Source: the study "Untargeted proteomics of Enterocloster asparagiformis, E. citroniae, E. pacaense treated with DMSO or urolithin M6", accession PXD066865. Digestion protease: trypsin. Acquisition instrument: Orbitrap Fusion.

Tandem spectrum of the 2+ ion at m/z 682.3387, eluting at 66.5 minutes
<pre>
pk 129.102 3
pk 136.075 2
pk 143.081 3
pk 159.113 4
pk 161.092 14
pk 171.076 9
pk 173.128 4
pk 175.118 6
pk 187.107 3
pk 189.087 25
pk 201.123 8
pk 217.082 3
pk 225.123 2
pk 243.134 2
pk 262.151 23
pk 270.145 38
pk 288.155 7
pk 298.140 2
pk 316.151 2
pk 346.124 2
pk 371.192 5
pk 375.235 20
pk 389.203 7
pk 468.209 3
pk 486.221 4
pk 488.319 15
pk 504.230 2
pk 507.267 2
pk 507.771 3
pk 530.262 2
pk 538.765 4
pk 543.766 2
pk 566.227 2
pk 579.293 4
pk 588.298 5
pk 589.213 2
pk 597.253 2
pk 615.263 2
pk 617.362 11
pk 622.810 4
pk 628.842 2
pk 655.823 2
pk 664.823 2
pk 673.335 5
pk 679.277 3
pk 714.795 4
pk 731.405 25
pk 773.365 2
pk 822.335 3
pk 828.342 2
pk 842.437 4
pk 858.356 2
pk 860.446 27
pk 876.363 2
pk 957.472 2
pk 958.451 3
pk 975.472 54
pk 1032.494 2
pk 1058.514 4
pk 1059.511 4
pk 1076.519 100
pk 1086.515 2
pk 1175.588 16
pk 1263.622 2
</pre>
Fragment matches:
* 159.113 = int SV-28
* 161.092 = a2
* 171.076 = b2-18
* 173.128 = int VT-28
* 175.118 = y1
* 187.107 = int SV
* 189.087 = b2
* 201.123 = int VT
* 217.082 = int TD
* 225.123 = int EI-18
* 243.134 = int EI
* 262.151 = y2
* 270.145 = b3-18
* 288.155 = b3
* 298.140 = int VTD-18
* 316.151 = int VTD
* 346.124 = int TDE
* 371.192 = b4-18
* 375.235 = y3
* 389.203 = b4
* 486.221 = b5-18
* 488.319 = y4
* 504.230 = b5
* 538.765 = y9^2
* 579.293 = y10-18^2
* 588.298 = y10^2
* 615.263 = b6-18
* 617.362 = y5
* 622.810 = y11-18^2
* 673.335 = prec-18^2
* 731.405 = y6
* 842.437 = y7-18
* 860.446 = y7
* 876.363 = b8
* 957.472 = y8-18
* 958.451 = y8-17
* 975.472 = y8
* 1058.514 = y9-18
* 1059.511 = y9-18 13C
* 1076.519 = y9
* 1175.588 = y10
Peptide call: TSVTDENEIISR
Posterior probability: 99%
Other contenders: none in contention
Calculated monoisotopic mass: 1362.6627 Da | Source protein: D-2-hydroxyacid dehydrogenase (ABID13_002832, A0A3E2VS58) | Position in protein: 33-44 | Precursor neutral mass: 1362.663 Da